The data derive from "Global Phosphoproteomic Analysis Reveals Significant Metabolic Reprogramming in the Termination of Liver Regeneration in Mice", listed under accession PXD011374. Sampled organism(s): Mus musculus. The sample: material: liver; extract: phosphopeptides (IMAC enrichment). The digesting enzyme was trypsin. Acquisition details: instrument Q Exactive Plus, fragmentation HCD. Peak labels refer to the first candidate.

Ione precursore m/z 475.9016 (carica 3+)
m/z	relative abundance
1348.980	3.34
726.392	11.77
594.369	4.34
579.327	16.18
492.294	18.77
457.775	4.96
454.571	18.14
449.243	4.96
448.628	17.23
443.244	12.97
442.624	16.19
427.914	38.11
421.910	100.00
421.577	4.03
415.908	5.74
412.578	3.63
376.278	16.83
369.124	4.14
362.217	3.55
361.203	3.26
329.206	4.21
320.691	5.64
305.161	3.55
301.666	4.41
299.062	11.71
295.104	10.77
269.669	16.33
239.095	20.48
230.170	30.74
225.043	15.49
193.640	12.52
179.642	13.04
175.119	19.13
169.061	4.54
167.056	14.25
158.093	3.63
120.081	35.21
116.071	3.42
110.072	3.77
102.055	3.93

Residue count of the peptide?
Residues: 9.

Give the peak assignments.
[(120.081, "imm(F)"), (158.093, "y1-NH3"), (175.119, "y1"), (193.640, "b1^2"), (230.170, "cleaved tag"), (301.666, "b3-H3PO4^2"), (305.161, "y2-NH3"), (443.244, "parent-H3PO4^3"), (454.571, "parent-CH4SO^3"), (492.294, "y4"), (579.327, "y5"), (726.392, "y6")]

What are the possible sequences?
[+229.1629]-RM[+15.9949]S[+79.9663]FSGIFR
Conf.: confident, 99%
Next best: n/a

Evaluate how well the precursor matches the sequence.
m/z calculated: 475.9019. Resulting error: -0.6 ppm.

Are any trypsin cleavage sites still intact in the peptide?
1 (after R1).